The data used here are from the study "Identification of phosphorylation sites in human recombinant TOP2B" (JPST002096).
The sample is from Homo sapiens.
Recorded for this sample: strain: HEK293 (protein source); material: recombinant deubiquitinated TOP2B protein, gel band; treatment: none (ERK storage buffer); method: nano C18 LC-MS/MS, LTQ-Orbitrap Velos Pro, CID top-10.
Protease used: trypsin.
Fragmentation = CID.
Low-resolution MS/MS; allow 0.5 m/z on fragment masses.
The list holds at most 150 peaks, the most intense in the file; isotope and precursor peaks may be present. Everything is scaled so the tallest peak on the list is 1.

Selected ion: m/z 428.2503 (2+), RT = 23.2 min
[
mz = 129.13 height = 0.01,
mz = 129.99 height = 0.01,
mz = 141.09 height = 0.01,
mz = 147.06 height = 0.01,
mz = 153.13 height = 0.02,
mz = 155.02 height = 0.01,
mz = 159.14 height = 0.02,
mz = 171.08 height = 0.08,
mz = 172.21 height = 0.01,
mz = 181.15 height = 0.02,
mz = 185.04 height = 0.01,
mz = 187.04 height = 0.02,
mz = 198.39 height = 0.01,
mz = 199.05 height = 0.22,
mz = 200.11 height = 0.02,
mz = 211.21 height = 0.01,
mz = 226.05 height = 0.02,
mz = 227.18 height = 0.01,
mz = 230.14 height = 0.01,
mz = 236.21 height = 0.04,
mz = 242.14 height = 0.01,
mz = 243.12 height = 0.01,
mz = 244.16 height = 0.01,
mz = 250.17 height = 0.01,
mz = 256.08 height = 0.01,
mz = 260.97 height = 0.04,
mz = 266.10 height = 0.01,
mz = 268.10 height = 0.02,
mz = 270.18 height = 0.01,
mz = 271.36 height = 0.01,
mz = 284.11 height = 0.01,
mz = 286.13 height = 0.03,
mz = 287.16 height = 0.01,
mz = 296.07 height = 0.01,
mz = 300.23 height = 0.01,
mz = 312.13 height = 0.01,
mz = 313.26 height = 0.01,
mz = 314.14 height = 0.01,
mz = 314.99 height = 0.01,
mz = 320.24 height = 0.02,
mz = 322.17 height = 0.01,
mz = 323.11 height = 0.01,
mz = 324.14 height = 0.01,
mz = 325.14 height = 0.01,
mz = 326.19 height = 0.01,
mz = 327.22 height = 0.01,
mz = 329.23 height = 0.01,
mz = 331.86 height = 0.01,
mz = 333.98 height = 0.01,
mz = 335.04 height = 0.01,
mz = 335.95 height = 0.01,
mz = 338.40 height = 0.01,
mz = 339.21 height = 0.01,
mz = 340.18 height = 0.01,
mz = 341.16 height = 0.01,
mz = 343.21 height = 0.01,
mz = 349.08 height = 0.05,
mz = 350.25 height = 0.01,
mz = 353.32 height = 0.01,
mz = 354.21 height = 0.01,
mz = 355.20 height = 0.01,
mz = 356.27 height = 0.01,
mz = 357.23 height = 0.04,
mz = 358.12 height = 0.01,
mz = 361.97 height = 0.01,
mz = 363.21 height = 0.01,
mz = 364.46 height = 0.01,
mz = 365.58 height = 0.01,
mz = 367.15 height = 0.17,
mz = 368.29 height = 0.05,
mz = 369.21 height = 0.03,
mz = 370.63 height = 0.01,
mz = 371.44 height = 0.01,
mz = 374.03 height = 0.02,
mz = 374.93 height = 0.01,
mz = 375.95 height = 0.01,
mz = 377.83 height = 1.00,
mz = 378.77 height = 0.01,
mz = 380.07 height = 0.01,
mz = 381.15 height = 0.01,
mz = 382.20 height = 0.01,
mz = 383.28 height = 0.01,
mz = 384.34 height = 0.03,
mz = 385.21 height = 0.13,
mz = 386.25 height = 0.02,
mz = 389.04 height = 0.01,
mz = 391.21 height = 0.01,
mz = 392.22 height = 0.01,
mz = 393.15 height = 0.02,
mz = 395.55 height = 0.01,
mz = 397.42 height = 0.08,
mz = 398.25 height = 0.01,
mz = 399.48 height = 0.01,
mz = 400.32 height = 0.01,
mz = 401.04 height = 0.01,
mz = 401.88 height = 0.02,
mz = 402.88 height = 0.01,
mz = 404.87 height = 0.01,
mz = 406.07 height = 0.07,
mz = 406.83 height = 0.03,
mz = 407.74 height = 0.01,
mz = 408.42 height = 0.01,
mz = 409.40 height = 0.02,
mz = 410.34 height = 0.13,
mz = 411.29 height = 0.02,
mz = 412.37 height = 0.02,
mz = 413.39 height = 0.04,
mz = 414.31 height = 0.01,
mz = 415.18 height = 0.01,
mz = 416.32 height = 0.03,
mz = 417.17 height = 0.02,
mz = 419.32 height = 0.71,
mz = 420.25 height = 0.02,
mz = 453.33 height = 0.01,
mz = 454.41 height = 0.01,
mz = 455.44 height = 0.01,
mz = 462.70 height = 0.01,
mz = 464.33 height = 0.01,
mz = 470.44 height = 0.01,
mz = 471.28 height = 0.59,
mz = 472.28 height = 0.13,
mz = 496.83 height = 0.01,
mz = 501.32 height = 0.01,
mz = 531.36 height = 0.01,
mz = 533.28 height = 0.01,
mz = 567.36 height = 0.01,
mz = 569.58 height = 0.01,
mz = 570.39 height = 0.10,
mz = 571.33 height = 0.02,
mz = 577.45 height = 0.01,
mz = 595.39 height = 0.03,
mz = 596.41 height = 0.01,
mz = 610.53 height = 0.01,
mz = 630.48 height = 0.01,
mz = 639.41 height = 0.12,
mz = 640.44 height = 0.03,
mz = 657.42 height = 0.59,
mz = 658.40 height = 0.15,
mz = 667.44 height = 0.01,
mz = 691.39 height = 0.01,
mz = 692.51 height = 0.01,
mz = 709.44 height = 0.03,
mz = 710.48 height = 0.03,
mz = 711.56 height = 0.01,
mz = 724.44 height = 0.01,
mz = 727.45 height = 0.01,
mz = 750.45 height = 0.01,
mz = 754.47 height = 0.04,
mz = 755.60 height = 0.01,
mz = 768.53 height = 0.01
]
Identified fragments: a2 = 171.08; b2 = 199.05; y4(2+) = 236.21; b3-H2O = 268.10; b3 = 286.13; b4-H2O = 367.15; b4-H2O isotope = 368.29; y7(2+) = 377.83; b4 = 385.21; b4 isotope = 386.25; parent-H2O(2+) = 419.32; y4 = 471.28; y4 isotope = 472.28; y5 = 570.39; y5 isotope = 571.33; b6 = 595.39; b6 isotope = 596.41; y6-H2O = 639.41; y6 = 657.42; y6 isotope = 658.40; b7 = 709.44; y7 = 754.47; y7 isotope = 755.60
First choice: TPSVPINK, 0.99
PTMs: none | Calculated mass: 854.4862 Da | Precursor mass error: -0.1 ppm | Matched intensity: 72% | Cleavages seen: 6 of 7 | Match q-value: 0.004 | Source protein: DNA topoisomerase 2-beta (TOP2B, Q02880) | Protein positions: 1292-1299 | Cleavage: one end was not made by the enzyme